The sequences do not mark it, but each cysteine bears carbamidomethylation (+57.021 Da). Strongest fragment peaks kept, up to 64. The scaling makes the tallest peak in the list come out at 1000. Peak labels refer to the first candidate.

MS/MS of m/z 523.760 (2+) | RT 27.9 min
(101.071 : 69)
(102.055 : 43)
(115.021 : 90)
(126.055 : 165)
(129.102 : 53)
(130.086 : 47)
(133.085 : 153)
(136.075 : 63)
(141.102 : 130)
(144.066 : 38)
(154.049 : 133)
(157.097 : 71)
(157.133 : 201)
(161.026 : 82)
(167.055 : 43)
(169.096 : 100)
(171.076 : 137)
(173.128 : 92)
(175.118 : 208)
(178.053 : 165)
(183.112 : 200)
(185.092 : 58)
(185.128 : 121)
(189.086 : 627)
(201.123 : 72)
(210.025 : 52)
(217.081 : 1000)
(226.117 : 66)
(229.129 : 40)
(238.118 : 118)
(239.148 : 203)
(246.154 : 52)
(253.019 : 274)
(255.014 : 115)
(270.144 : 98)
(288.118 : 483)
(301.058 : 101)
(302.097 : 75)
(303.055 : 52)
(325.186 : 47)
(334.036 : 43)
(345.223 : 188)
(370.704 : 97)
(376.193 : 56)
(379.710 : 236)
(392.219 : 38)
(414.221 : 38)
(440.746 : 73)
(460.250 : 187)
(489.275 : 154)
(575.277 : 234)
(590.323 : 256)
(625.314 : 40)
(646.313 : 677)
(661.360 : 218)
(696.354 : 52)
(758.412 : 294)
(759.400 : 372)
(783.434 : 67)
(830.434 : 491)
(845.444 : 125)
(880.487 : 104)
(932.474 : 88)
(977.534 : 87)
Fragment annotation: y1 175.118; y2 246.154; y3 345.223; y4 460.250; y5 575.277; y6 646.313; y7 759.400; y8 830.434; b2 217.081; b3 288.118; y2-NH3 229.129; a2 189.086; internal-AL-CO 157.133; internal-AL 185.128; internal-ADD 302.097; immonium E 102.055
Sequences that fit:
* SEALADDVAR: 0.99
Mods: none; Theoretical neutral mass: 1045.5040 Da; Share of listed intensity explained: 49%; Measured neutral mass: 1045.505 Da; Order not fixed by the main ion series: S1-E2

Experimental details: Recorded for this sample: organism: Mycobacterium smegmatis; material: cell lysate immunoprecipitate; treatment: anti-FLAG pull-down; time: 12 h growth. Peptides were generated by digestion with trypsin. The instrument was orbitrap, and the fragmentation method was HCD.